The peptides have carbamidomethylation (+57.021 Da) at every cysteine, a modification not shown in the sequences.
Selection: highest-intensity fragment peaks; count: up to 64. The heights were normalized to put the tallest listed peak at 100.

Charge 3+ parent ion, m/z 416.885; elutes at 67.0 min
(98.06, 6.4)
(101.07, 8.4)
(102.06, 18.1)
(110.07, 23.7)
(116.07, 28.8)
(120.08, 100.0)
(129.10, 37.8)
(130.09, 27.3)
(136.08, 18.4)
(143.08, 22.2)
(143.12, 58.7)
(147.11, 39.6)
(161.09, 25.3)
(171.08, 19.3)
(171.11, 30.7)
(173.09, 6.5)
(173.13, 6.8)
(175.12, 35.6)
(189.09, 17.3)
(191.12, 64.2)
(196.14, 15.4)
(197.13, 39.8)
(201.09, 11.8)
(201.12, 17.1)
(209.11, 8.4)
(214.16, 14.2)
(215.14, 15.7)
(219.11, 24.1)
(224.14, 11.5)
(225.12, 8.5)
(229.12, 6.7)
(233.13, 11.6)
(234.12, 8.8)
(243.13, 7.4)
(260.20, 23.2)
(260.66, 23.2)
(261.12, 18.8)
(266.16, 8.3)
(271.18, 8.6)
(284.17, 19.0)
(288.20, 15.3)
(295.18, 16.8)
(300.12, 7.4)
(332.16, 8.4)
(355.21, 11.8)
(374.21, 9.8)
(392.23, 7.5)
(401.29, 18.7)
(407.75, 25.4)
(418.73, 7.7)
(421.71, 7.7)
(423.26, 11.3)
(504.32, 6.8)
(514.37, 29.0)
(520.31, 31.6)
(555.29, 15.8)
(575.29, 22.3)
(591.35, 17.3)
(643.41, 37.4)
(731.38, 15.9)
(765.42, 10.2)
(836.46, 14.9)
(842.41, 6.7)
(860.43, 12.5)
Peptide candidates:
1. AFAVEGVGYAHK	99%
PTMs: none
Matched intensity: 35%
Species: Caenorhabditis elegans
Termini: one end was not made by the enzyme
Order taken from the database: A1-F2, A3-V4, E5-V7, G8-Y9
Annotated peaks: 147.11 = y1+ +K; 284.17 = y2+ +H; 355.21 = y3+ +A; 575.29 = y5+ +GY; 860.43 = y8+ +EGV; 219.11 = b2+ +AF; 129.10 = y1-H2O+; 130.09 = y1-NH3+; 266.16 = y2-H2O+; 842.41 = y8-H2O+; 421.71 = y8-H2O++; 191.12 = a2+; 102.06 = imm. E; 110.07 = imm. H; 120.08 = imm. F; 136.08 = imm. Y

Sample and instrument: Species listed for the study: Caenorhabditis elegans and Homo sapiens. For digestion, trypsin was used. Instrument = Q Exactive HF; fragmentation = HCD.